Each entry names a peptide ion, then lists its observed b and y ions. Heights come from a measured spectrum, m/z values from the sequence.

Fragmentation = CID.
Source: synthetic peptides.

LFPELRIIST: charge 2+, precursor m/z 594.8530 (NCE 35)
207.098	400 [y(2)]
261.160	500 [b(2)]
358.213	100 [b(3)]
416.250	200 [y(7) 2+]
433.266	200 [y(4)]
435.266	200 [b(7) 2+]
464.777	9999 [y(8) 2+]
487.255	200 [b(4)]
491.808	800 [b(8) 2+]
535.324	3798 [b(9) 2+]
538.311	500 [y(9) 2+]
589.367	100 [y(5)]
756.440	400 [b(6)]
831.493	200 [y(7)]
869.524	200 [b(7)]
928.546	2500 [y(8)]
982.608	1100 [b(8)]
1069.641	200 [b(9)]

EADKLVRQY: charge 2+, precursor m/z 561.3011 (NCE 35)
182.081	1111 [y(1)]
310.140	1111 [y(2)]
403.748	5000 [y(6) 2+]
444.209	1111 [b(4)]
461.261	7221 [y(7) 2+]
466.241	7221 [y(3)]
470.764	7221 [b(8) 2+]
496.780	6113 [y(8) 2+]
565.309	3332 [y(4)]
656.361	1666 [b(6)]
678.393	9999 [y(5)]
806.488	1666 [y(6)]
812.462	1666 [b(7)]
921.515	1111 [y(7)]
940.521	555 [b(8)]

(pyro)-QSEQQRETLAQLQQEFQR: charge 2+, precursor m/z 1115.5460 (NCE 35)
328.114	100 [b(3)]
450.246	3000 [y(3)]
456.173	1000 [b(4)]
542.257	300 [b(9) 2+]
574.296	100 [y(9) 2+]
577.775	800 [b(10) 2+]
579.289	1300 [y(4)]
584.231	1700 [b(5)]
630.838	500 [y(10) 2+]
641.805	500 [b(11) 2+]
681.362	300 [y(11) 2+]
698.347	500 [b(12) 2+]
707.347	2600 [y(5)]
740.332	3000 [b(6)]
745.884	300 [y(12) 2+]
762.376	800 [b(13) 2+]
823.934	1600 [y(13) 2+]
826.405	600 [b(14) 2+]
835.406	2900 [y(6)]
869.375	2900 [b(7)]
887.963	2199 [y(14) 2+]
890.927	500 [b(15) 2+]
948.490	4799 [y(7)]
951.993	7402 [y(15) 2+]
964.461	500 [b(16) 2+]
970.422	2300 [b(8)]
1016.514	2600 [y(16) 2+]
1060.030	3200 [y(17) 2+]
1076.548	5400 [y(8)]
1083.506	9999 [b(9)]
1147.585	7499 [y(9)]
1154.544	3601 [b(10)]
1260.670	3601 [y(10)]
1282.602	4399 [b(11)]
1361.717	6601 [y(11)]
1395.686	3999 [b(12)]
1490.760	4899 [y(12)]
1523.745	4099 [b(13)]
1646.861	200 [y(13)]
1651.803	2300 [b(14)]
1780.846	3701 [b(15)]
1927.914	1200 [b(16)]

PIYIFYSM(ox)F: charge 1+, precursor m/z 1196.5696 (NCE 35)
374.207	900 [b(3)]
400.154	600 [y(3)]
487.292	1500 [b(4)]
563.217	700 [y(4)]
634.360	5000 [b(5)]
710.285	4799 [y(5)]
797.423	9999 [b(6)]
823.370	1999 [y(6)]
884.455	4499 [b(7)]
986.433	2400 [y(7)]
1031.491	5400 [b(8)]
1099.517	100 [y(8)]

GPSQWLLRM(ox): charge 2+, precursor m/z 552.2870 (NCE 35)
166.053	800 [y(1)]
242.114	700 [b(3)]
322.154	6498 [y(2)]
367.705	200 [y(5) 2+]
370.172	1800 [b(4)]
431.734	500 [y(6) 2+]
435.238	7201 [y(3)]
469.764	2300 [b(8) 2+]
475.250	900 [y(7) 2+]
523.776	1500 [y(8) 2+]
556.251	100 [b(5)]
669.336	2500 [b(6)]
734.402	9999 [y(5)]
782.420	3999 [b(7)]
862.460	1899 [y(6)]
938.521	6498 [b(8)]
949.492	1999 [y(7)]

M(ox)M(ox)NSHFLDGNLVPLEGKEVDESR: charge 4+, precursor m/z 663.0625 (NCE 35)
262.151	500 [y(2)]
295.078	100 [b(2)]
317.110	300 [b(5) 2+]
391.194	1700 [y(3)]
420.214	1400 [y(11) 3+]
447.186	500 [b(7) 2+]
453.237	300 [y(12) 3+]
460.228	600 [y(8) 2+]
496.153	200 [b(4)]
504.699	1000 [b(8) 2+]
506.221	300 [y(4)]
524.749	300 [y(9) 2+]
533.210	400 [b(9) 2+]
581.291	700 [y(10) 2+]
590.232	2600 [b(10) 2+]
605.289	300 [y(5)]
623.990	400 [y(17) 3+]
629.817	9999 [y(11) 2+]
633.212	1600 [b(5)]
639.306	600 [b(17) 3+]
646.774	4799 [b(11) 2+]
679.352	3601 [y(12) 2+]
682.320	300 [b(18) 3+]
696.308	1300 [b(12) 2+]
718.699	200 [y(19) 3+]
734.332	400 [y(6)]
735.894	1300 [y(13) 2+]
747.710	200 [y(20) 3+]
780.280	500 [b(6)]
785.724	900 [y(21) 3+]
792.915	700 [y(14) 2+]
821.426	1600 [y(15) 2+]
834.736	300 [y(22) 3+]
878.939	2600 [y(16) 2+]
893.364	200 [b(7)]
919.448	400 [y(8)]
935.481	1200 [y(17) 2+]
1008.391	200 [b(8)]
1009.015	300 [y(18) 2+]
1048.491	100 [y(9)]
1065.413	100 [b(9)]
1179.456	200 [b(10)]
1258.627	400 [y(11)]
1391.608	400 [b(12)]